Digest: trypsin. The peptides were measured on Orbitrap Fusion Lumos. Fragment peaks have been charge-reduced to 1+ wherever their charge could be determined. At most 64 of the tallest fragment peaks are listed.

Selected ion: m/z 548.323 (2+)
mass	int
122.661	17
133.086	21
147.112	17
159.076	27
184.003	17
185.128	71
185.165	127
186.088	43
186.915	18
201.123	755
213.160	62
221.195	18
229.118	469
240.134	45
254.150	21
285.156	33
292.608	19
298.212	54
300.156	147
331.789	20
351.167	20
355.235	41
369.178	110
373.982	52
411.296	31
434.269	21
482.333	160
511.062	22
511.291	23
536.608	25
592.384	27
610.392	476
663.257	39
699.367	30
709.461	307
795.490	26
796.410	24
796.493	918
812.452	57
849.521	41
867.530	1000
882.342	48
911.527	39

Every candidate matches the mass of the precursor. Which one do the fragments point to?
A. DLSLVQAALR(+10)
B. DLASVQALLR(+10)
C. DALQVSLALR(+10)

B fits best.

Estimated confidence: very high, 99%
Annotated peaks: {"159.08": "internal AS", "185.13": "y1", "201.12": "a2", "229.12": "b2", "298.21": "y2", "300.16": "b3", "355.24": "y6^2+", "369.18": "b4-H2O", "411.30": "y3", "434.27": "y8^2+", "482.33": "y4", "610.39": "y5", "709.46": "y6", "796.49": "y7", "849.52": "y8-H2O", "867.53": "y8", "911.53": "b9"}